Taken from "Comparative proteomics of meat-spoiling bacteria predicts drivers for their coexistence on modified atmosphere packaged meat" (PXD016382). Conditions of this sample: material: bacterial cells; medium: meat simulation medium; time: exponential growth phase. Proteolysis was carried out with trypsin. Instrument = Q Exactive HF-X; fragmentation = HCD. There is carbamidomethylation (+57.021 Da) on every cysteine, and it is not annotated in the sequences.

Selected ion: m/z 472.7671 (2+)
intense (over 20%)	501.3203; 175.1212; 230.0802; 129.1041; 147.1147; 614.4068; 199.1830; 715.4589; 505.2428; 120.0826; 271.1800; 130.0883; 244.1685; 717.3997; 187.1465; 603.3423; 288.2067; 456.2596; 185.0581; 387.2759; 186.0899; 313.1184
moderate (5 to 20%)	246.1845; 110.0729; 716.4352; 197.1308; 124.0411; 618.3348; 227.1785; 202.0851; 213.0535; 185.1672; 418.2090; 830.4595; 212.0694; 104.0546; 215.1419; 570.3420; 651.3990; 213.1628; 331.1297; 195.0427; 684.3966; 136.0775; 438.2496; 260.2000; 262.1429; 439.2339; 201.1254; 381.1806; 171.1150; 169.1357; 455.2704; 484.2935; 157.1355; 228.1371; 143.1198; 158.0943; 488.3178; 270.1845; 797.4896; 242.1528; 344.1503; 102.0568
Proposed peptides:
1. DNTLNVLR	99%
Mods: none
Formula: C39H69N13O14
Theoretical neutral mass: 943.5087 Da
Mass error: +11.6 ppm
Protein: Glycosyltransferase family 2 protein (RAK27_08990, A0AAW9JZ54)
Residues: 49-56
Species: Carnobacterium maltaromaticum
Peak assignments: 158.0943 = y1-NH3, 175.1212 = y1, 202.0851 = a2, 212.0694 = b2-H2O, 213.0535 = b2-NH3, 230.0802 = b2, 271.1800 = y2-NH3, 288.2067 = y2, 313.1184 = b3-H2O, 331.1297 = b3, 387.2759 = y3, 484.2935 = y4-NH3, 501.3203 = y4, 614.4068 = y5, 715.4589 = y6